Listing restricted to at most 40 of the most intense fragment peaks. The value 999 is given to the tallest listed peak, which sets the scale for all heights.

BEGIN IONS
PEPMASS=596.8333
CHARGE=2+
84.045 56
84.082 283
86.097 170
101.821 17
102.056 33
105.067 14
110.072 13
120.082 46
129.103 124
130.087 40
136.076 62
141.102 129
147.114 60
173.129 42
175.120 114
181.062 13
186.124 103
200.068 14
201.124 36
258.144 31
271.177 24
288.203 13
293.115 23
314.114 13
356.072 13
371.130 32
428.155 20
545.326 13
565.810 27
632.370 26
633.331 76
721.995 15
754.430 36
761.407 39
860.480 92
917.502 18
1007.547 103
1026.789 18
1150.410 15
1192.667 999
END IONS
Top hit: K[+57.0215]FVESLGVEK
Reliability: 0.55
Other candidates: [+57.0215]-KFVESLGVEK 0.35
The site of the modification is ambiguous.
Fragment matches under the best match:
mz,ion
1192.67,parent
84.08,imm K-NH3
86.10,imm L/I
129.10,y1-H2O
1007.55,y9
860.48,y8
147.11,y1
84.05,imm E-H2O
120.08,imm F
130.09,y1-NH3
761.41,b6
102.06,imm E
258.14,y2-H2O
632.37,y6
917.50,b8
545.33,y5

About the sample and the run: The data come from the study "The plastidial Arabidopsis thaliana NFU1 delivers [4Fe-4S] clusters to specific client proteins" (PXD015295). Source species: Arabidopsis thaliana. The proteins underwent trypsin digestion. The instrument in this experiment was Q Exactive. Charge deconvolution was applied to those fragments whose charge was readable.